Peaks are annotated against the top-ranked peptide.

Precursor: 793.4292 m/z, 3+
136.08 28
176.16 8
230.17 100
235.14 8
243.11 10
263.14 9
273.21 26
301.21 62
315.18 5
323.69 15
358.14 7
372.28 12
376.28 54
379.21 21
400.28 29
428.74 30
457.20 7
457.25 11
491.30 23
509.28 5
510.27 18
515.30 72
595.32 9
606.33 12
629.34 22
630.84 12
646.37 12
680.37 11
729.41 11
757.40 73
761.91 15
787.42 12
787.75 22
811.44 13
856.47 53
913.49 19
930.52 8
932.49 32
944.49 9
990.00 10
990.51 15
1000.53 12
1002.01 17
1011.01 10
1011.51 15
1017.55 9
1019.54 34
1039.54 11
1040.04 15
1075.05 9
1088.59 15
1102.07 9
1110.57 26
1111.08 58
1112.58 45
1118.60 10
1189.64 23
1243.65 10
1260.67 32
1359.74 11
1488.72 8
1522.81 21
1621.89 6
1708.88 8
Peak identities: 136.08 -> imm Y; 230.17 -> tag ion; 235.14 -> internal VY-28; 243.11 -> internal NQ; 263.14 -> internal VY; 273.21 -> a1; 301.21 -> b1; 358.14 -> internal DNQ; 372.28 -> a2; 376.28 -> y1; 400.28 -> b2; 457.20 -> internal VDNQ; 457.25 -> y6-17^2; 491.30 -> y2; 509.28 -> y7^2; 515.30 -> b3; 595.32 -> y9^2; 606.33 -> y3; 629.34 -> b4; 630.84 -> y10^2; 680.37 -> y11^2; 729.41 -> a5; 757.40 -> b5; 761.91 -> y12^2; 787.42 -> prec-18^3; 787.75 -> prec-17^3; 811.44 -> y13^2; 856.47 -> b6; 913.49 -> y6-17; 930.52 -> y6; 932.49 -> y15^2; 944.49 -> b16^2; 990.00 -> y16^2; 990.51 -> y16^2 13C; 1000.53 -> y7-17; 1002.01 -> b17^2; 1017.55 -> y7; 1019.54 -> b7; 1039.54 -> y17^2; 1040.04 -> y17^2 13C; 1088.59 -> y8; 1118.60 -> b8; 1189.64 -> b9; 1243.65 -> y10-17; 1260.67 -> y10; 1359.74 -> y11; 1522.81 -> y12
Proposed peptide: [+229.1629]-AVDNQVYVATASPARDDK[+229.1629] (confident)
PTMs: a TMT 6/10/11-plex tag on the N-terminus and a TMT 6/10/11-plex tag on K18
Elemental formula: C97[13C]8H170N26[15N]2O34
Theoretical neutral mass: 2377.2643 Da
Error: +0.6 ppm
Bond coverage: 15 of 17
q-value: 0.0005
From protein: Omega-amidase NIT2 (NIT2, Q9NQR4)
Residues: 196-213
Protein's organism: Homo sapiens
Residues whose order the peaks leave open: P13-R15

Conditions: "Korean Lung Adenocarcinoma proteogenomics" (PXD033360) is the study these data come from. The sample comes from Homo sapiens. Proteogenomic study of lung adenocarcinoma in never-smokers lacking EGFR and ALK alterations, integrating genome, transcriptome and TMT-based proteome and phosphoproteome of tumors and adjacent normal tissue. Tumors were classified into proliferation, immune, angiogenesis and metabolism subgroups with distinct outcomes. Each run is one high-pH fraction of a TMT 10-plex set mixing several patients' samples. Conditions of this sample: material: lung tissue; clinical group: never-smoker lung adenocarcinoma without EGFR or ALK alteration; extract: tryptic peptides, high-pH reversed-phase fraction, global proteome; fraction: 7. For digestion, trypsin was used. Tandem mass spectra were obtained on Q Exactive by means of HCD fragmentation.